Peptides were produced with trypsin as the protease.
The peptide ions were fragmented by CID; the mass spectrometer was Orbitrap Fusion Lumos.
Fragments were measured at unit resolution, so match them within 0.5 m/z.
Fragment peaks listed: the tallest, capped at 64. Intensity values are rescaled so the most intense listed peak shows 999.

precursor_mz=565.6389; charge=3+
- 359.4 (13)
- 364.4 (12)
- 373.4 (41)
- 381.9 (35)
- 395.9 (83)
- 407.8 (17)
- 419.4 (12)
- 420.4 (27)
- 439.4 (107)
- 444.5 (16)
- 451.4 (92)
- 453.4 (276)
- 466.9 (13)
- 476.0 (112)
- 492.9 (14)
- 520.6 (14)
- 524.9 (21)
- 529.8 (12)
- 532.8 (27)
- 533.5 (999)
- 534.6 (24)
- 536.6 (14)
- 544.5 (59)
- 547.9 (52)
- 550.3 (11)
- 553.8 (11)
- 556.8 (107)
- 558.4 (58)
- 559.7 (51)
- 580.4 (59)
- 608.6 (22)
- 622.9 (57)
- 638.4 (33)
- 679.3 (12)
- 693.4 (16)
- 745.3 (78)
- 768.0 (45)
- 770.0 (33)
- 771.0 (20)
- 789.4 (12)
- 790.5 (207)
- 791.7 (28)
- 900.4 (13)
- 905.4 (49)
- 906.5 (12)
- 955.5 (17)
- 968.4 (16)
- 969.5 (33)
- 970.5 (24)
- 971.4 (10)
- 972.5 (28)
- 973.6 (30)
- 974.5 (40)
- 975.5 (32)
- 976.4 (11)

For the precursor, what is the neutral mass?
1693.895 Da, obtained as 3 × (m/z − 1.00728).

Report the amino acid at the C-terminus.
Residue: lysine (K).

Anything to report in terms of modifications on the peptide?
Yes, this peptide carries a TMTpro tag on the N-terminus, carbamidomethylation on C5 and a TMTpro tag on K9.

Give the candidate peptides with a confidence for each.
[+304.2071]-DSTHC[+57.0215]PLEK[+304.2071], confident

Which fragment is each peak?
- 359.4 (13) n/a
- 364.4 (12) n/a
- 373.4 (41) b4(2+)
- 381.9 (35) n/a
- 395.9 (83) y4(2+)
- 407.8 (17) n/a
- 419.4 (12) n/a
- 420.4 (27) n/a
- 439.4 (107) n/a
- 444.5 (16) n/a
- 451.4 (92) y1
- 453.4 (276) b5(2+)
- 466.9 (13) n/a
- 476.0 (112) y5(2+)
- 492.9 (14) n/a
- 520.6 (14) n/a
- 524.9 (21) n/a
- 529.8 (12) n/a
- 532.8 (27) n/a
- 533.5 (999) n/a
- 534.6 (24) n/a
- 536.6 (14) n/a
- 544.5 (59) y6(2+)
- 547.9 (52) n/a
- 550.3 (11) n/a
- 553.8 (11) n/a
- 556.8 (107) n/a
- 558.4 (58) b7(2+)
- 559.7 (51) n/a
- 580.4 (59) n/a
- 608.6 (22) n/a
- 622.9 (57) b8(2+)
- 638.4 (33) y8(2+)
- 679.3 (12) n/a
- 693.4 (16) n/a
- 745.3 (78) b4
- 768.0 (45) n/a
- 770.0 (33) n/a
- 771.0 (20) n/a
- 789.4 (12) n/a
- 790.5 (207) y4
- 791.7 (28) y4 13C
- 900.4 (13) n/a
- 905.4 (49) b5
- 906.5 (12) b5 13C
- 955.5 (17) n/a
- 968.4 (16) n/a
- 969.5 (33) n/a
- 970.5 (24) n/a
- 971.4 (10) n/a
- 972.5 (28) n/a
- 973.6 (30) n/a
- 974.5 (40) n/a
- 975.5 (32) n/a
- 976.4 (11) n/a

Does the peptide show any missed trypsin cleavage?
None.

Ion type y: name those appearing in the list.
y1, y4, y5, y6 and y8.